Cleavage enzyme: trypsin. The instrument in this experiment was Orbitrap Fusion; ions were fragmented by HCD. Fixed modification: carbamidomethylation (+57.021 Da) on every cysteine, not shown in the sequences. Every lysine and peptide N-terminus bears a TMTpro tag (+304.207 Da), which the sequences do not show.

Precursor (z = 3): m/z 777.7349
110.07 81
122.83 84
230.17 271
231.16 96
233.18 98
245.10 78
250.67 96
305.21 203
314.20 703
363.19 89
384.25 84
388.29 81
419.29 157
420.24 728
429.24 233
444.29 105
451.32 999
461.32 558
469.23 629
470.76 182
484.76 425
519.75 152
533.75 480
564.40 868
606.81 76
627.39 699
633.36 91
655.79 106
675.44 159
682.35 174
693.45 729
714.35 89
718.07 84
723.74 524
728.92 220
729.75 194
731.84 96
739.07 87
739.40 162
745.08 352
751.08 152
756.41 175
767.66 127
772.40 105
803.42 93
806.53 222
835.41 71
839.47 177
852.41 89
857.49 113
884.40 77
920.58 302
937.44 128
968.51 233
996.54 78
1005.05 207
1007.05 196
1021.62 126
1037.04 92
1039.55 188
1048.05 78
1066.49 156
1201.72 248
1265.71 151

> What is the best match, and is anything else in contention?
RPS[Phospho]PDEPM[Oxidation]TNLELK
Confidence in the match: very strong

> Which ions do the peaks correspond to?
y1 +K 451.32
y2 +L 564.40
y3 +E 693.45
y4 +L 806.53
y5 +N 920.58
y6 +T 1021.62
y8 +PM[Oxidation] 1265.71
y8^2 633.36
b1 +R 461.32
b1^2 231.16
b3^2 +PS[Phospho] 363.19
b5 +PD 937.44
b5^2 469.23
b6 +E 1066.49
b6^2 533.75
b8^2 +PM[Oxidation] 655.79
b12^2 884.40
y3-H2O 675.44
y8-CH4SO 1201.72
b3-H3PO4 627.39
b3-H3PO4^2 314.20
b5-H3PO4 839.47
b5-H3PO4^2 420.24
b6-H3PO4 968.51
b6-H3PO4^2 484.76
b8-H3PO4^2 606.81
b10-H3PO4^2 714.35
b12-H3PO4^2 835.41
p-H3PO4^3 745.08
p-CH4SO^3 756.41
PM[Oxidation] internal 245.10
whole tag 305.21

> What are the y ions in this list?
y1, y2, y3, y4, y5, y6 and y8.

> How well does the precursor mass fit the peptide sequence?
Theory gives m/z 777.7352; the error is then -0.4 ppm.

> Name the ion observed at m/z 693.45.
You are looking at y3 at m/z 693.45, which corresponds to the last 3 residues (ELK), charge 1+.

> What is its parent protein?
Cysteine and histidine-rich domain-containing protein 1 (Chordc1, Q9D1P4), residues 108 to 121.